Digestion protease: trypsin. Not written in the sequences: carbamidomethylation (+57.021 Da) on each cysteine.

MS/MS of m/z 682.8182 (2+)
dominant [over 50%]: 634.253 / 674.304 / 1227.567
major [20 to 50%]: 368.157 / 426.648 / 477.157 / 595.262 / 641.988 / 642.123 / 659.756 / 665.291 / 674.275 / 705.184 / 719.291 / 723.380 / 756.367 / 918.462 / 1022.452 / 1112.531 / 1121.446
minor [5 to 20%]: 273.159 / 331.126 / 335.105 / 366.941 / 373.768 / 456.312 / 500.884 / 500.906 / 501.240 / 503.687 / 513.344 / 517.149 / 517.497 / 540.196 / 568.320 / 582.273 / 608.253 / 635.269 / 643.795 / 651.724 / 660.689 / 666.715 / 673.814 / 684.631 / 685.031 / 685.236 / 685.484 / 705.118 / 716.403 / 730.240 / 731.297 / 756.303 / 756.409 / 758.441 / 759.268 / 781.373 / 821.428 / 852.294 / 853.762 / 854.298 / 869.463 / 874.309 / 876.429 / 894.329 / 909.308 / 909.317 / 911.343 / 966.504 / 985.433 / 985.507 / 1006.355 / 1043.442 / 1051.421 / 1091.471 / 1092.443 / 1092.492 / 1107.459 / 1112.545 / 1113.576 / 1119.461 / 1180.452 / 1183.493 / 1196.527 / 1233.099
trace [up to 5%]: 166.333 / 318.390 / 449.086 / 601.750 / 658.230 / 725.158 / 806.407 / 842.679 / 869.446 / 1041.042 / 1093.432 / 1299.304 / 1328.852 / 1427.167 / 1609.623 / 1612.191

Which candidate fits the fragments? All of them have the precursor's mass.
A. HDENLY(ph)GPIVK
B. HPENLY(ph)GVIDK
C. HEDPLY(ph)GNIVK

A, i.e. HDENLY(ph)GPIVK. Series b and y, matched ions: 12 for A, 2 for B and 4 for C.

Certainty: near certain, 99%
Fragment ions: prec-NH3(2+) (674.304), y(10) (1227.567), y(6) (756.367), b(6)(2+) (426.648), b(8)(2+) (503.687), prec-H2O(2+) (673.814), b(9) (1119.461), y(9) (1112.545), y(4) (456.312), y(5) (513.344), b(6) (852.294), b(8) (1006.355), b(7) (909.317), y(7) (869.446)